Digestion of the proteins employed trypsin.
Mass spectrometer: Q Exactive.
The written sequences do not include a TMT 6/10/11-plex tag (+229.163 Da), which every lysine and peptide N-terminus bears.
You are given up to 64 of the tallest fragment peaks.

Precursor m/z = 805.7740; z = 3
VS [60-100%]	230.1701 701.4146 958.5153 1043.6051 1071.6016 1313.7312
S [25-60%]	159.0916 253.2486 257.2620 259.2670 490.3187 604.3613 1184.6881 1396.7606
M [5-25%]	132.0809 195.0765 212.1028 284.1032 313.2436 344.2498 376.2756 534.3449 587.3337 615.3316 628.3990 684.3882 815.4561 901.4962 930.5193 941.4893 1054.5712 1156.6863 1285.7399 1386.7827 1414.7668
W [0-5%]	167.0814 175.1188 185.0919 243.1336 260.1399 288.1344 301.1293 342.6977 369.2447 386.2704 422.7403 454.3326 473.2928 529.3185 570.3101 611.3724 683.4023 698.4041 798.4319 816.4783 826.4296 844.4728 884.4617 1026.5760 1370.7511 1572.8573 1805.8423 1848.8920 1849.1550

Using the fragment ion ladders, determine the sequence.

The precursor is at m/z 805.7740, its charge is 3+, and its neutral mass is 2414.300 Da.

y-ion series, C-terminus onward, starting at 19.018 (water plus a proton):
y1 376.2756: +357.2578 = K(+229.16)
y2 490.3187: +114.0431 = N
y3 604.3613: +114.0426 = N
y4 701.4146: +97.0533 = P
y5 815.4561: +114.0415 = N
What is left from the last y ion to MH+: 1599.85 = a gap (residues unknown)

Here is the b series, read from the N-terminus and starting from a proton (1.007):
b1 386.2704: +385.2631 = R with the terminal +229.16
b3 628.3990: +242.1286 = possibly E + L/I
b5 844.4728: +216.0738 = possibly C + L/I, or D + T, or E + S
b6 901.4962: +57.0234 = G
b7 958.5153: +57.0191 = G
b8 1071.6016: +113.0863 = L/I
b9 1184.6881: +113.0865 = L/I
b10 1313.7312: +129.0431 = E
b11 1414.7668: +101.0356 = T

Joining the ladders at b 1414.7668 and y 815.4561: 186.09 = W

Combined: R(242.1286 Da)(216.0738 Da)GGLLETWNPNNK. These steps give only the mass of each gap. Mass does not tell L from I, so L stands for either.

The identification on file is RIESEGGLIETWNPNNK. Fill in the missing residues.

242.1286 = IE (calculated 242.127)
216.0738 = SE (calculated 216.075)
Peptide mass: 2414.296 Da (calculated).

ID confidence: 99%
What each peak is: 376.28 y1; 490.32 y2; 604.36 y3; 701.41 y4; 815.46 y5; 386.27 b1; 628.40 b3; 844.47 b5; 422.74 b5++; 901.50 b6; 958.52 b7; 1071.60 b8; 1184.69 b9; 1313.73 b10; 1414.77 b11; 473.29 y2-NH3; 587.33 y3-NH3; 683.40 y4-H2O; 684.39 y4-NH3; 342.70 y4-NH3++; 798.43 y5-NH3; 611.37 b3-NH3; 698.40 b4-NH3; 884.46 b6-NH3; 941.49 b7-NH3; 1054.57 b8-NH3; 1396.76 b11-H2O; 816.48 a5; 930.52 a7; 1043.61 a8; 1156.69 a9; 1285.74 a10; 1386.78 a11; 212.10 int NP; 243.13 int IE; 260.14 int TW-CO; 288.13 int TW; 301.13 int WN; 159.09 imm W; 230.17 intact tag